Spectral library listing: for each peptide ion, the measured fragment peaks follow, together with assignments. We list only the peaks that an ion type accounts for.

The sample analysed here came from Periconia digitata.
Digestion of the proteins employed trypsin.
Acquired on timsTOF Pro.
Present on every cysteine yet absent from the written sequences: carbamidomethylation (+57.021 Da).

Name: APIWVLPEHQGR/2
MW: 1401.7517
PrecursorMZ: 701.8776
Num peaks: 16
282.177 4 b3
468.265 10 b4
496.291 3 PIWV internal
497.267 8 y4
567.322 24 b5
577.319 6 b10-18^2
609.369 6 PIWVL internal
626.299 5 y5
652.413 3 a6
680.406 21 b6
723.349 100 y6
836.431 54 y7
935.499 39 y8
1121.578 71 y9
1234.687 8 y10
1331.706 21 y11
P(correct): 99%